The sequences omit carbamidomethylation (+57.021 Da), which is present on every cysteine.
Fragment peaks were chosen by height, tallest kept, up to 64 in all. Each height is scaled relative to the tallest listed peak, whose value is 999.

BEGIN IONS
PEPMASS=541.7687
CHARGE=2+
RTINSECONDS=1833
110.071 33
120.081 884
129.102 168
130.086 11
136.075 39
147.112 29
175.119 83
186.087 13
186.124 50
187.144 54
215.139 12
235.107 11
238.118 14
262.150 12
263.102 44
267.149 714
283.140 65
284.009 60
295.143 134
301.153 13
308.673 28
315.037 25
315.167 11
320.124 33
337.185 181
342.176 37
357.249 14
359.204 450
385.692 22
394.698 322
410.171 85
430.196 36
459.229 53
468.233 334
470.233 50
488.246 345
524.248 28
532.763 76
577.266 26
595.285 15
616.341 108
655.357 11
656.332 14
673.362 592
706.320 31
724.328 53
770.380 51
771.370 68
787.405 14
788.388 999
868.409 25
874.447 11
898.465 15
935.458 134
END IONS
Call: FFN(deam)GKEPSR [0.99]
PTMs: deamidation on N3; Elemental formula: C49H71N13O15; Theoretical neutral mass: 1081.5193 Da; Precursor error: +3.3 ppm; Intensity explained: 90%; Cleavages seen: 8 of 8; Species: Homo sapiens; Precursor neutral mass: 1081.523 Da; Order taken from the database: none
Identified fragments: 120.081 is imm. F, 175.119 is y1, 186.124 is internal GK, 235.107 is internal FN(deam)-CO, 262.150 is y2, 263.102 is internal FN(deam), 267.149 is a2, 295.143 is b2, 308.673 is y5++, 315.167 is internal GKE, 320.124 is internal FN(deam)G, 337.185 is y6++, 342.176 is y3-NH3, 359.204 is y3, 385.692 is y7-H2O++, 394.698 is y7++, 410.171 is b3, 430.196 is internal N(deam)GKE, 459.229 is y8-H2O++, 468.233 is y8++, 470.233 is y4-H2O, 488.246 is y4, 532.763 is precursor-H2O++, 595.285 is b5, 616.341 is y5, 655.357 is y6-H2O, 656.332 is y6-NH3, 673.362 is y6, 706.320 is b6-H2O, 724.328 is b6, 770.380 is y7-H2O, 771.370 is y7-NH3, 788.388 is y7, 935.458 is y8

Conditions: Organism: Homo sapiens. The technique used to fragment the peptides was HCD.